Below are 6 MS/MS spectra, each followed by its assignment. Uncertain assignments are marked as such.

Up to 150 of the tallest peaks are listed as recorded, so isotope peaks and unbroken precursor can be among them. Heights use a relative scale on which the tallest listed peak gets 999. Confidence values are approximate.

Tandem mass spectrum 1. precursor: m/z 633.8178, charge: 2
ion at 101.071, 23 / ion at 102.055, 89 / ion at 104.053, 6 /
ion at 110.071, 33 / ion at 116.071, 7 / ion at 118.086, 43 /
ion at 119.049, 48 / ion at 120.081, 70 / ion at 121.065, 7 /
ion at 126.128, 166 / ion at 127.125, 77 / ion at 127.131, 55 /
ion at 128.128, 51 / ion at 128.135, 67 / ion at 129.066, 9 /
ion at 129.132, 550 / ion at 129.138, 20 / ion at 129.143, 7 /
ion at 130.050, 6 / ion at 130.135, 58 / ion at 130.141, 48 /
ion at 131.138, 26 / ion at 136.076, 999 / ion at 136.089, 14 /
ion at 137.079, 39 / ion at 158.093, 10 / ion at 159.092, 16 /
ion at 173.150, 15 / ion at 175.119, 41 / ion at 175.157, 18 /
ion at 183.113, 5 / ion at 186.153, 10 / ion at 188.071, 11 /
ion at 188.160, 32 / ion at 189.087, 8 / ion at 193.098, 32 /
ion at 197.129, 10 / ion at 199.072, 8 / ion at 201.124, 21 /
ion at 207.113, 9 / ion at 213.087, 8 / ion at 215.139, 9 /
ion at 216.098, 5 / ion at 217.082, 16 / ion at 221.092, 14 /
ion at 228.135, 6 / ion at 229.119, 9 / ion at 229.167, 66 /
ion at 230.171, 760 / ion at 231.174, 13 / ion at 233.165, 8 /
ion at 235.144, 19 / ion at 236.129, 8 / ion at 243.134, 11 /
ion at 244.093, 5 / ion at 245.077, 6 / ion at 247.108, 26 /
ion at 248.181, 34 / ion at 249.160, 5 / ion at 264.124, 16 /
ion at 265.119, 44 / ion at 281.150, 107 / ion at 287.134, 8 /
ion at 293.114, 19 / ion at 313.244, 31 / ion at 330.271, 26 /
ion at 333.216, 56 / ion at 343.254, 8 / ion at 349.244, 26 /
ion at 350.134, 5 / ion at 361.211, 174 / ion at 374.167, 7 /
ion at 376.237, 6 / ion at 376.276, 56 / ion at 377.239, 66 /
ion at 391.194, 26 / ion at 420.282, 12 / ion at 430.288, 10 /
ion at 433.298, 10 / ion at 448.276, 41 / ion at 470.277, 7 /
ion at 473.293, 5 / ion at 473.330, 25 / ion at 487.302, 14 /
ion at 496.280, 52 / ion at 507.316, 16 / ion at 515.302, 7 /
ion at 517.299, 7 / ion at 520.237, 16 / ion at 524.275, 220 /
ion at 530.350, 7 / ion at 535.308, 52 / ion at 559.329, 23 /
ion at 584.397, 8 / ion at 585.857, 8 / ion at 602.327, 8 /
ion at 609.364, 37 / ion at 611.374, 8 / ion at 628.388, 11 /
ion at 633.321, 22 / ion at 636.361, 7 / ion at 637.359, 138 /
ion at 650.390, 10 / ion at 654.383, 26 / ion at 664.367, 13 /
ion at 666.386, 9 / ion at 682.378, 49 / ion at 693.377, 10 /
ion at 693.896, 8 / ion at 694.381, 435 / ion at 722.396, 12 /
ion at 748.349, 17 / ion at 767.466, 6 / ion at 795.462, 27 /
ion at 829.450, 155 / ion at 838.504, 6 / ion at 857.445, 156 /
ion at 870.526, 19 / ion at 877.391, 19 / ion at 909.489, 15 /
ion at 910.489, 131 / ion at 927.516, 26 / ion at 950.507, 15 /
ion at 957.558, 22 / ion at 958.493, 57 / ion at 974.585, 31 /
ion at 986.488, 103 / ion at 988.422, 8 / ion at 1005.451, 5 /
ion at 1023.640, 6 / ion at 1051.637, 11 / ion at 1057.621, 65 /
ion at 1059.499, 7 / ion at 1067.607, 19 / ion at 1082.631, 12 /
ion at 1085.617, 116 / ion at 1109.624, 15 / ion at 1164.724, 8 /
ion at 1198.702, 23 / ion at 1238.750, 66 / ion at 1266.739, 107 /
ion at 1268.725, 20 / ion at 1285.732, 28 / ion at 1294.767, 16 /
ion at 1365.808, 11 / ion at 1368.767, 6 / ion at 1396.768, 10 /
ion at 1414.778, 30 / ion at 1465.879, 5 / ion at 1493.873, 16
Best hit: [TMT6plex]-MYLGYEYV, probability 99%
Intensity explained: 68%; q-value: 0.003; Organism: Homo sapiens
Peak annotations:
mz,ion
118.086,y1
281.150,y2
361.211,b1
524.275,b2
637.359,b3
694.381,b4
857.445,b5
986.488,b6
333.216,a1
496.280,a2
609.364,a3
666.386,a4
829.450,a5
958.493,a6
193.098,internal-GY-CO
221.092,internal-GY
265.119,internal-YE-CO
293.114,internal-YE
350.134,internal-GYE
102.055,imm. E
104.053,imm. M
136.076,imm. Y
230.171,whole tag
126.128,reporter ion
127.125,reporter ion
127.131,reporter ion
128.128,reporter ion
128.135,reporter ion
129.132,reporter ion
129.138,reporter ion
129.143,reporter ion
130.135,reporter ion
130.141,reporter ion
131.138,reporter ion
137.079,imm. Y M+1
231.174,whole tag M+1

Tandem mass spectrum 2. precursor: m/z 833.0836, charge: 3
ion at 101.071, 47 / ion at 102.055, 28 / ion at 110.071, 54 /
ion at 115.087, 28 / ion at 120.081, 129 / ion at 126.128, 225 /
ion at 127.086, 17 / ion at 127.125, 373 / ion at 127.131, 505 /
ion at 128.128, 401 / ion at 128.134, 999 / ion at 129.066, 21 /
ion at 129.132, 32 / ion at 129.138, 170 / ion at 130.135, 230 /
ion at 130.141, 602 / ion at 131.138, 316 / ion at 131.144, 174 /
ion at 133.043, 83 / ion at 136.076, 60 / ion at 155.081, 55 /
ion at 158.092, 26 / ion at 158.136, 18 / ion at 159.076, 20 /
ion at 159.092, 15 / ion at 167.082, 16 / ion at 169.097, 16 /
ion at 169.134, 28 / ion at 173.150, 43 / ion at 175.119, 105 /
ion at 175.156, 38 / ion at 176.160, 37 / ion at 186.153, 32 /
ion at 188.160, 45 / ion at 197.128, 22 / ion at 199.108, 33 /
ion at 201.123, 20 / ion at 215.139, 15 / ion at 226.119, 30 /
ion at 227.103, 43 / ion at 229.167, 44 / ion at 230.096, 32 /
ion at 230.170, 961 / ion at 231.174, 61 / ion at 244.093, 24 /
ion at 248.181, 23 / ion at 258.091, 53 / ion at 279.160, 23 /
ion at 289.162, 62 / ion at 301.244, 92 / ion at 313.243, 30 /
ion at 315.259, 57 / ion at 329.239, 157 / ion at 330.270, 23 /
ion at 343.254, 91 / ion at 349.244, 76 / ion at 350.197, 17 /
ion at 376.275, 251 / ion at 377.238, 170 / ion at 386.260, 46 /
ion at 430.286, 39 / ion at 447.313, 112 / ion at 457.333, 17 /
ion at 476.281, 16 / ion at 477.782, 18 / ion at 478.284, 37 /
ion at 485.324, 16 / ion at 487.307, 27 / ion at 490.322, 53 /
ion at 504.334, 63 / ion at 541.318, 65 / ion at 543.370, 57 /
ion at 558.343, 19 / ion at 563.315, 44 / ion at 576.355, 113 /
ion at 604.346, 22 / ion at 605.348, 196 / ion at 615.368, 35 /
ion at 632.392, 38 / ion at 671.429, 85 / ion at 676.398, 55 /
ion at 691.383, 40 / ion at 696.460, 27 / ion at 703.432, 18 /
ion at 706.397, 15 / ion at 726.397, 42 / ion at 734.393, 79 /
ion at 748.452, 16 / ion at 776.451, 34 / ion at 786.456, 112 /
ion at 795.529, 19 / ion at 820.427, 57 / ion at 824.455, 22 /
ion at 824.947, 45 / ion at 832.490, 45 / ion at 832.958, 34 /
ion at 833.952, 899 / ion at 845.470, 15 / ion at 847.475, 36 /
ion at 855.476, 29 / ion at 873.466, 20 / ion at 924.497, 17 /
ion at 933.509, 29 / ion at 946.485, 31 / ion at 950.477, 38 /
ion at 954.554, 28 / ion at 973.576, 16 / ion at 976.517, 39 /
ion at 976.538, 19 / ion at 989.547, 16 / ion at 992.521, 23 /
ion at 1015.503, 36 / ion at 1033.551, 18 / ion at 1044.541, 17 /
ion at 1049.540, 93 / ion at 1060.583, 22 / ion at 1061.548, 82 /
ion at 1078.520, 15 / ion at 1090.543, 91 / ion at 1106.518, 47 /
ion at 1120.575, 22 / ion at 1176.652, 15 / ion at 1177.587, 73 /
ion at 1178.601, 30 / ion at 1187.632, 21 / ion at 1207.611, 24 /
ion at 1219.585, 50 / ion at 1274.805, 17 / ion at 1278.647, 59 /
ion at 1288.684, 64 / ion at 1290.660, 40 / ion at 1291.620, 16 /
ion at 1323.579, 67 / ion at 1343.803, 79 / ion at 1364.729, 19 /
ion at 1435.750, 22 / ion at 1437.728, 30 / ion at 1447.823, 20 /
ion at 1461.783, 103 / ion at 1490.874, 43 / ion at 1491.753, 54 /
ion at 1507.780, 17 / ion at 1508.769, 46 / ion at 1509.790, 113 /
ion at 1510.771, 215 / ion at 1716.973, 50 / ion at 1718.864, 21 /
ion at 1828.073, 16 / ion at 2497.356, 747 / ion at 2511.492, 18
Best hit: [TMT6plex]-LSLQN[Deamidated]C[Carbamidomethyl]C[Carbamidomethyl]LTGAGC[Carbamidomethyl]GVLSSTLR, probability 90%
Intensity explained: 47%; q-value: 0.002; Organism: Homo sapiens
Peak annotations:
mz,ion
175.119,y1
476.281,y4
563.315,y5
676.398,y6
992.521,y9
1049.540,y10
1120.575,y11
1278.647,y13
343.254,b1
430.286,b2
543.370,b3
671.429,b4
786.456,b5
946.485,b6
1106.518,b7
158.092,y1-NH3
315.259,a1
1078.520,a7
101.071,imm. Q
133.043,imm. C(cam)
230.170,whole tag
126.128,reporter ion
127.125,reporter ion
127.131,reporter ion
128.128,reporter ion
128.134,reporter ion
129.132,reporter ion
129.138,reporter ion
130.135,reporter ion
130.141,reporter ion
131.138,reporter ion
131.144,reporter ion
231.174,whole tag M+1

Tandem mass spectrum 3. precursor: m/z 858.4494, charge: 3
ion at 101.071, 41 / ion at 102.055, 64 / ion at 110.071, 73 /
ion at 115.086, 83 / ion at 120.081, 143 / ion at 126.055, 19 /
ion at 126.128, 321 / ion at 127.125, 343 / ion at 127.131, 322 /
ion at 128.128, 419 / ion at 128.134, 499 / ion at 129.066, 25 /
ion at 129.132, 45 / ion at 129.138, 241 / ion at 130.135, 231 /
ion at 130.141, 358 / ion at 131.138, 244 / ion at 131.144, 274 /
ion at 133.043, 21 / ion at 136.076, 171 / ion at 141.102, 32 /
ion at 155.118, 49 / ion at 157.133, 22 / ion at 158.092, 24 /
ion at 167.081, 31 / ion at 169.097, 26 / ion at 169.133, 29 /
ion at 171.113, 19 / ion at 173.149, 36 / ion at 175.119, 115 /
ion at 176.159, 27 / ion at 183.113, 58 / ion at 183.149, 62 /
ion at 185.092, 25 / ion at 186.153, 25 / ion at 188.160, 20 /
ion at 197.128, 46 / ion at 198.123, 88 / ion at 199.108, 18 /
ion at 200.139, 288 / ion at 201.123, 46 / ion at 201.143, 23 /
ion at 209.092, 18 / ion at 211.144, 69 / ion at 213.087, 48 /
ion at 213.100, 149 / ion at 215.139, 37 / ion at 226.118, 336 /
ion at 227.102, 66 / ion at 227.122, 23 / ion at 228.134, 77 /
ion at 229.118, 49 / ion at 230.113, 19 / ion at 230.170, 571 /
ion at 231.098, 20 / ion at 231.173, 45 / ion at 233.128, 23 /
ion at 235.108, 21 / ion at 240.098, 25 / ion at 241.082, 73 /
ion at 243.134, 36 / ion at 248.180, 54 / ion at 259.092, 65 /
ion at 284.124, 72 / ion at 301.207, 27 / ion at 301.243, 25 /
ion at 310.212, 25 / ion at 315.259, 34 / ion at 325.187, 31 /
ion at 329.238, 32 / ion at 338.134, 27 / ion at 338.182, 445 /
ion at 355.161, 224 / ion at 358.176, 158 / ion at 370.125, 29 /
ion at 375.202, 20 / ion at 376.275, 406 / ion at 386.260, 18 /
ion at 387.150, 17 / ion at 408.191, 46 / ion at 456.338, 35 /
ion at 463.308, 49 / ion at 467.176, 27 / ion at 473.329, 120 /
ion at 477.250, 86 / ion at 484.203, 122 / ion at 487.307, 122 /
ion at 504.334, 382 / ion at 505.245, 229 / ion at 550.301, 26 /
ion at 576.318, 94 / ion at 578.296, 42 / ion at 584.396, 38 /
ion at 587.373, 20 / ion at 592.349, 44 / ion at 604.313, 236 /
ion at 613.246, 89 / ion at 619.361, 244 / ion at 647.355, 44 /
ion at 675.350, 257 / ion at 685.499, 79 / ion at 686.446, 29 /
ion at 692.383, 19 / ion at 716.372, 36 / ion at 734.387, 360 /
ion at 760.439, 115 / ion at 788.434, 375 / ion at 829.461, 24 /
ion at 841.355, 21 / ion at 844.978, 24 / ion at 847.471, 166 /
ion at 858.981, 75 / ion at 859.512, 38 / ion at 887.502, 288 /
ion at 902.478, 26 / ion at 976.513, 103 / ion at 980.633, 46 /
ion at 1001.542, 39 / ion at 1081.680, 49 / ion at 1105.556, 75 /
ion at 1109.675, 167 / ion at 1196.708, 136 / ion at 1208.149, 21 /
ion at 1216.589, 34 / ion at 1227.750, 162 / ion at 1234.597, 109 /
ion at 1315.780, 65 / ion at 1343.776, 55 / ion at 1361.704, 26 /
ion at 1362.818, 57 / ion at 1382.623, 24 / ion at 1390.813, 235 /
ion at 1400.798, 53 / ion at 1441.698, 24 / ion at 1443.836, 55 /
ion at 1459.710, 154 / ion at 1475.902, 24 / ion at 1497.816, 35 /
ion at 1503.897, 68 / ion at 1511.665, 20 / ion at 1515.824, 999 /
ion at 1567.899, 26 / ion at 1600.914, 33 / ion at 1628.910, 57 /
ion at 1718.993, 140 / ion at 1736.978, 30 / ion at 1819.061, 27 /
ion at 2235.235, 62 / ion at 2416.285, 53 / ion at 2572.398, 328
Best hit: NIPPYFVALVPQEEELDDQK[TMT6plex], probability 99%
Intensity explained: 53%; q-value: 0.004; Organism: Homo sapiens
Peak annotations:
mz,ion
376.275,y1
504.334,y2
619.361,y3
734.387,y4
847.471,y5
976.513,y6
1105.556,y7
1234.597,y8
1459.710,y10
228.134,b2
325.187,b3
902.478,b8
487.307,y2-NH3
716.372,y4-H2O
829.461,y5-H2O
1216.589,y8-H2O
1441.698,y10-H2O
200.139,a2
310.212,internal-LVP
355.161,internal-PQE
358.176,internal-PPY
387.150,internal-QEE
408.191,internal-PYF
484.203,internal-PQEE
505.245,internal-PPYF
578.296,internal-PYFVA
604.313,internal-PPYFV
613.246,internal-PQEEE
675.350,internal-PPYFVA
101.071,imm. Q
102.055,imm. E
120.081,imm. F
136.076,imm. Y
230.170,whole tag
126.128,reporter ion
127.125,reporter ion
127.131,reporter ion
128.128,reporter ion
128.134,reporter ion
129.132,reporter ion
129.138,reporter ion
130.135,reporter ion
130.141,reporter ion
131.138,reporter ion
131.144,reporter ion
201.143,a2 M+1
231.173,whole tag M+1

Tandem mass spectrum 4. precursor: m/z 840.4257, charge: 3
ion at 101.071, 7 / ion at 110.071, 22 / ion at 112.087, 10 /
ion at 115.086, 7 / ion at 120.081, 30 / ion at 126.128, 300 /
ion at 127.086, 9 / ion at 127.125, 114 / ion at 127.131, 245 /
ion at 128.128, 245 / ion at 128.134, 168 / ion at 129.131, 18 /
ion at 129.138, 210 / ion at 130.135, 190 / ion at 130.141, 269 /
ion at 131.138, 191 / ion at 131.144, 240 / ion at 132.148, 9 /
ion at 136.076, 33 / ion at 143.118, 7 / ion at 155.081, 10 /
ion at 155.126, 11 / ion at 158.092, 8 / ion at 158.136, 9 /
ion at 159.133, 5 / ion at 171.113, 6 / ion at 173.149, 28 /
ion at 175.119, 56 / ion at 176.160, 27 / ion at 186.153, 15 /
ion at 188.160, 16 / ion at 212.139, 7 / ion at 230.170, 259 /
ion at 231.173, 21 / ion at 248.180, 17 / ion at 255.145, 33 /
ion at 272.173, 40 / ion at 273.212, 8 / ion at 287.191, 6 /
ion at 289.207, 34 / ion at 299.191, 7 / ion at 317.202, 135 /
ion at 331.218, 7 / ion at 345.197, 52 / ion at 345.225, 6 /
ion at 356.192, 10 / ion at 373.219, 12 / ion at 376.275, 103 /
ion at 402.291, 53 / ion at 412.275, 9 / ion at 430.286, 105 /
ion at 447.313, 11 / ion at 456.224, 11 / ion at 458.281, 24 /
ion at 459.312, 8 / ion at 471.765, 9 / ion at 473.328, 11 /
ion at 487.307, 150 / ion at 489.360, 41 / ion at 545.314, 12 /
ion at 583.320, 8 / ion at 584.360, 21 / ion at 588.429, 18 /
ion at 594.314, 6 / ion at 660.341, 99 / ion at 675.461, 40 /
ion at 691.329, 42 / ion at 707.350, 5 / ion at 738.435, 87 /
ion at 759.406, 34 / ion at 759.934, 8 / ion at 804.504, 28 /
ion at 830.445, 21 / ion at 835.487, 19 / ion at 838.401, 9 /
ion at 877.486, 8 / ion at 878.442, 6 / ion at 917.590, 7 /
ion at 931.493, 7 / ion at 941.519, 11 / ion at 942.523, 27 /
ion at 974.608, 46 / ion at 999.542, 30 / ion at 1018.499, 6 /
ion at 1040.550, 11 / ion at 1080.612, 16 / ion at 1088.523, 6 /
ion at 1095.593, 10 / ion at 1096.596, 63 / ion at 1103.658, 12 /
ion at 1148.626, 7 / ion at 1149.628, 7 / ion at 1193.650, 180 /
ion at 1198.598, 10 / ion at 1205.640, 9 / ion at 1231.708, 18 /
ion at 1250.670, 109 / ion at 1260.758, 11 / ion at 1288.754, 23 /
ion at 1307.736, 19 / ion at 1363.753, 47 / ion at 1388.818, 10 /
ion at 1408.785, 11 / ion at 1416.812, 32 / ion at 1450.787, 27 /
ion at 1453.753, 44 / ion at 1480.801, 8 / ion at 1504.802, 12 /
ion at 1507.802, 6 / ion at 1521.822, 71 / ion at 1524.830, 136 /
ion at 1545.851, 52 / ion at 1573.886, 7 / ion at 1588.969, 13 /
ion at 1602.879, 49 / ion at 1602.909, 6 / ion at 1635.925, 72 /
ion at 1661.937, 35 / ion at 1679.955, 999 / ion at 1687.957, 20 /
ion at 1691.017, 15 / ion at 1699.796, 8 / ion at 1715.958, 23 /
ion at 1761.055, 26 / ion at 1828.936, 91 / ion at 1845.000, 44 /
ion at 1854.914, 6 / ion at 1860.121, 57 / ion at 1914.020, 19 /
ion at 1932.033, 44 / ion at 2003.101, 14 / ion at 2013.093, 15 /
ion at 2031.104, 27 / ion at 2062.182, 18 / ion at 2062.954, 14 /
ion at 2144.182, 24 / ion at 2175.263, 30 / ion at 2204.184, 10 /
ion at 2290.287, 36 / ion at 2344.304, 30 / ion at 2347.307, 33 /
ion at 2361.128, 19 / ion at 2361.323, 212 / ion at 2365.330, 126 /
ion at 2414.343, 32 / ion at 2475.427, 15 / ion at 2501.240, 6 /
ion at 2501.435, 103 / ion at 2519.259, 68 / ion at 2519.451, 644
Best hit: unknown

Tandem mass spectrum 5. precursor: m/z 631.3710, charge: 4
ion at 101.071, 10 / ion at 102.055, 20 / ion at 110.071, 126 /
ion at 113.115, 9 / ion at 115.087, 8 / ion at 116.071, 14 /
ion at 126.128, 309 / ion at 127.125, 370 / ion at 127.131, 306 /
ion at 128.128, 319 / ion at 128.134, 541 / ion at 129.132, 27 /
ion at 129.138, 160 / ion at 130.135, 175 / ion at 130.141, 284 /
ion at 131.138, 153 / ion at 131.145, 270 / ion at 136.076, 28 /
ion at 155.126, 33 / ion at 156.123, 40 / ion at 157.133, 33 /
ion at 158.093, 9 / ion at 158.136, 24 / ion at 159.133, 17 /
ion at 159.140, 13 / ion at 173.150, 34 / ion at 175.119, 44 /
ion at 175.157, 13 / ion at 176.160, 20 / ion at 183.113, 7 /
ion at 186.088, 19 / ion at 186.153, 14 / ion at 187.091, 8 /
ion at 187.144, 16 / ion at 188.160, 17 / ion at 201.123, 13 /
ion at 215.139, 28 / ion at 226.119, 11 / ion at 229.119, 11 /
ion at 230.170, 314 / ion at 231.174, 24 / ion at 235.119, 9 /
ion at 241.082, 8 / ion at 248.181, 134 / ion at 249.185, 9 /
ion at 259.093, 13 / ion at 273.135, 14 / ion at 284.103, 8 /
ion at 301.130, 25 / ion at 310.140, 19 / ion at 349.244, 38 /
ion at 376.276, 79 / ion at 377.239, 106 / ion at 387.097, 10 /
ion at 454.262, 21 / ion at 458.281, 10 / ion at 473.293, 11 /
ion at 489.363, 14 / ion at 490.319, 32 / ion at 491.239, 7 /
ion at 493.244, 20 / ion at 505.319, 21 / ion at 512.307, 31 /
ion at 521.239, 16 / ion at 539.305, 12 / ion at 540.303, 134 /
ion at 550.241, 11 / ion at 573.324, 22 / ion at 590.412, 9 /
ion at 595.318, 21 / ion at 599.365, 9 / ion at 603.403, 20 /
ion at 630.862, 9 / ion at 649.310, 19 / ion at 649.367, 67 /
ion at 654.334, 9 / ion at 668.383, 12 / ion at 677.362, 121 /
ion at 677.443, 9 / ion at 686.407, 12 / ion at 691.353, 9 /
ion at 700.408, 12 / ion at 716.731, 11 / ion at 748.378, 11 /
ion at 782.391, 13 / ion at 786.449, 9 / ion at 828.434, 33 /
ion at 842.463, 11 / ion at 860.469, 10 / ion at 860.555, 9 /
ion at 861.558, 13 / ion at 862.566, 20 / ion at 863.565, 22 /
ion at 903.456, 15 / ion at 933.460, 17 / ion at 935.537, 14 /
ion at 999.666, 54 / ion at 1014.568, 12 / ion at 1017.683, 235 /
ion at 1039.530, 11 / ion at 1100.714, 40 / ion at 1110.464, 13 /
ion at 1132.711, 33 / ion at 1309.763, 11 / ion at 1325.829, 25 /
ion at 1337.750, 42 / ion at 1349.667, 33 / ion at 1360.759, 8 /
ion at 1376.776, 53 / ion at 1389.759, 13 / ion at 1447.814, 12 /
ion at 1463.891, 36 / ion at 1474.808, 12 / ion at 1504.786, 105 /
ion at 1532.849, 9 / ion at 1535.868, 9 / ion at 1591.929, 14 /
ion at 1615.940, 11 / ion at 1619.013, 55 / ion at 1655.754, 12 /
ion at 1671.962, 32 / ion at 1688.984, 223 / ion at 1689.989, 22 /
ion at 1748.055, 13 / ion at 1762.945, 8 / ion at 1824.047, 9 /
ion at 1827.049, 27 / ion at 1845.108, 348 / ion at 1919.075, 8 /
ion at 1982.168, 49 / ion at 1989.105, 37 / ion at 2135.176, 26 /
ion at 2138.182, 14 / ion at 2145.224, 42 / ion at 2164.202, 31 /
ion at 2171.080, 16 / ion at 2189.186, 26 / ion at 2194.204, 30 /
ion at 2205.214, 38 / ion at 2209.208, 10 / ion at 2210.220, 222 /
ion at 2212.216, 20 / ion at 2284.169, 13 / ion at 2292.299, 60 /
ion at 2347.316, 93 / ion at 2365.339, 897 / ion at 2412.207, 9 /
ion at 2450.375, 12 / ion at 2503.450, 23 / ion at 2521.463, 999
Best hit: [TMT6plex]-FYHPEK[TMT6plex]EDGK[TMT6plex]LNK[TMT6plex] picked at isotope +1, probability 99%
Intensity explained: 63%; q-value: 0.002; Organism: Homo sapiens
Peak annotations:
mz,ion
376.276,y1
490.319,y2
603.403,y3
1017.683,y5
1132.711,y6
1619.013,y8
1748.055,y9
1845.108,y10
1982.168,y11
2145.224,y12
377.239,b1
540.303,b2
677.362,b3
903.456,b5
1389.759,b7
1504.786,b8
1919.075,b10
473.293,y2-NH3
349.244,a1
512.307,a2
649.367,a3
2521.463,parent
828.434,internal-PEK[TMT6plex]ED
102.055,imm. E
110.071,imm. H
136.076,imm. Y
230.170,whole tag
126.128,reporter ion
127.125,reporter ion
127.131,reporter ion
128.128,reporter ion
128.134,reporter ion
129.132,reporter ion
129.138,reporter ion
130.135,reporter ion
130.141,reporter ion
131.138,reporter ion
131.145,reporter ion
231.174,whole tag M+1

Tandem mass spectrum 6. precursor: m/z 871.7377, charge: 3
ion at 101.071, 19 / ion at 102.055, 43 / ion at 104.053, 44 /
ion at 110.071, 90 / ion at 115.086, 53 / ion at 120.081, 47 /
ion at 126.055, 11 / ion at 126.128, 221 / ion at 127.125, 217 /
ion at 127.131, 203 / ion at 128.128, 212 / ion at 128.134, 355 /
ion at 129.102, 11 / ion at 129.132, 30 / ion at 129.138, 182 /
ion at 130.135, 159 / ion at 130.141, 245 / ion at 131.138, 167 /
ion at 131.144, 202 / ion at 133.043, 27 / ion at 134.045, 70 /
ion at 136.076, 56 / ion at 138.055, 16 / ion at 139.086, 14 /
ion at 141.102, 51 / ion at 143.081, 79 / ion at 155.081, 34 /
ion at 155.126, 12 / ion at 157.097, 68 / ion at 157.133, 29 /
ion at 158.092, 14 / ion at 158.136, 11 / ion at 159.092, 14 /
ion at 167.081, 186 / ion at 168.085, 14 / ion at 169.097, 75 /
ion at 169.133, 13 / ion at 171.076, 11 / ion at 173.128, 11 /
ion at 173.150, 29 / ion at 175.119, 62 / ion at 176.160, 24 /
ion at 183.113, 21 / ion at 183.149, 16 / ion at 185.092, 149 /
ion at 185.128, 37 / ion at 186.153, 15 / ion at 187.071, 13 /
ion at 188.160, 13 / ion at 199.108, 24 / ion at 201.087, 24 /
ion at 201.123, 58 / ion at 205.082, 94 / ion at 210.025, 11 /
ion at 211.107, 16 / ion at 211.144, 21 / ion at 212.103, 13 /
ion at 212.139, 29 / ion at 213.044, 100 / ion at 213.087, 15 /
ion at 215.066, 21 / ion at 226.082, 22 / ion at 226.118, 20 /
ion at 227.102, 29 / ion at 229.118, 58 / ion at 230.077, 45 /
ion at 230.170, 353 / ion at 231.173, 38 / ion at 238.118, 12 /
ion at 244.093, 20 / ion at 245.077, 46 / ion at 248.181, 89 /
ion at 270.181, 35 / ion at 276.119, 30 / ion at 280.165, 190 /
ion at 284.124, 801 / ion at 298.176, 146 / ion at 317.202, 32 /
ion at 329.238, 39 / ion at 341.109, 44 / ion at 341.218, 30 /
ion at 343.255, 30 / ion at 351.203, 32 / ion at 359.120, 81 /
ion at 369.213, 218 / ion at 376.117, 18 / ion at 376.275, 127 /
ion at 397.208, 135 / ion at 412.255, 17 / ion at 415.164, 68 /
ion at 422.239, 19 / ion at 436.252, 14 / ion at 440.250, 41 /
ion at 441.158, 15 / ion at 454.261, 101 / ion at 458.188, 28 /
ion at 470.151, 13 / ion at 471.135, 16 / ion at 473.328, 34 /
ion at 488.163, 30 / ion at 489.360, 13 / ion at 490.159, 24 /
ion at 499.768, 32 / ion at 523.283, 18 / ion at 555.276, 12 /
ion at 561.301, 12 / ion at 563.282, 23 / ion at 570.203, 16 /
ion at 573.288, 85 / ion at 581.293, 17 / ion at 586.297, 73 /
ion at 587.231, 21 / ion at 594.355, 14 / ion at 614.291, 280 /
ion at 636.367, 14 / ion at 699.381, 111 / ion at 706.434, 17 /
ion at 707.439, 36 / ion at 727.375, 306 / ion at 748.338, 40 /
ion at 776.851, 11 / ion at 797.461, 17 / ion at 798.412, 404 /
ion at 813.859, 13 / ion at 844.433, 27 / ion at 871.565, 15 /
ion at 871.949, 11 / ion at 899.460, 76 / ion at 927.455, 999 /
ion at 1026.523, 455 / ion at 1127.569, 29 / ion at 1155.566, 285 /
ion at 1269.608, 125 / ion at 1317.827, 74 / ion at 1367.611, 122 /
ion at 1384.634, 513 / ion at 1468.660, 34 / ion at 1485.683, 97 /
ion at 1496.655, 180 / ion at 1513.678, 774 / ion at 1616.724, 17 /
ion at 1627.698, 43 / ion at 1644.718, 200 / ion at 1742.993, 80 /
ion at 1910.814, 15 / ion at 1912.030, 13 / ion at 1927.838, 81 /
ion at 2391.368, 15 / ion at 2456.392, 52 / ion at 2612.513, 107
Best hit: [TMT6plex]-SHC[Carbamidomethyl]IAEVENDEMPADLPSLAAD, probability 99%
Intensity explained: 86%; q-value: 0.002; Organism: Homo sapiens
Peak annotations:
mz,ion
134.045,y1
205.082,y2
276.119,y3
573.288,y6
317.202,b1
454.261,b2
614.291,b3
727.375,b4
798.412,b5
927.455,b6
1026.523,b7
1155.566,b8
1269.608,b9
1384.634,b10
1513.678,b11
1644.718,b12
1927.838,b15
187.071,y2-H2O
555.276,y6-H2O
436.252,b2-H2O
1367.611,b10-NH3
1496.655,b11-NH3
748.338,b11-H2O^2
1627.698,b12-NH3
813.859,b12-H2O^2
1910.814,b15-NH3
586.297,a3
699.381,a4
899.460,a6
1127.569,a8
1485.683,a11
1616.724,a12
115.086,internal-AA-CO
141.102,internal-PA-CO
143.081,internal-AA
157.097,internal-PS-CO
157.133,internal-IA-CO
167.081,internal-PS-H2O
169.097,internal-PA
173.128,internal-SL-CO
183.113,internal-SL-H2O
183.149,internal-LP-CO
185.092,internal-PS
185.128,internal-IA
201.087,internal-AE
201.123,internal-SL
211.107,internal-EV-H2O
211.144,internal-LP
226.082,internal-EN-H2O
229.118,internal-EV
230.077,internal-ND
244.093,internal-EN
245.077,internal-DE
280.165,internal-LPS-H2O
284.124,internal-PAD
298.176,internal-LPS
341.109,internal-END-H2O
359.120,internal-END
369.213,internal-PSLA
376.117,internal-DEM
397.208,internal-PADL
415.164,internal-MPAD
440.250,internal-PSLAA
458.188,internal-VEND
488.163,internal-ENDE
490.159,internal-NDEM
581.293,internal-PADLPS
102.055,imm. E
104.053,imm. M
110.071,imm. H
133.043,imm. C(cam)
230.170,whole tag
126.128,reporter ion
127.125,reporter ion
127.131,reporter ion
128.128,reporter ion
128.134,reporter ion
129.132,reporter ion
129.138,reporter ion
130.135,reporter ion
130.141,reporter ion
131.138,reporter ion
131.144,reporter ion
168.085,internal-PS-H2O M+1
231.173,whole tag M+1

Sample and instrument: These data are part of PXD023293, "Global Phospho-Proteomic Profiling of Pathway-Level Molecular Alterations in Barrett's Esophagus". In terms of species, the sample is from Homo sapiens. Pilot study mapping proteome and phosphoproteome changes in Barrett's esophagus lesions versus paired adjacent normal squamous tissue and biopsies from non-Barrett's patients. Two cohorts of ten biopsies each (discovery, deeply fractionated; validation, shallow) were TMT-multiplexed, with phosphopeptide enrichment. The digestion used trypsin. The mass spectrometer was Q Exactive HF-X. Where isotope peaks gave a fragment's charge, it was converted to its singly charged m/z.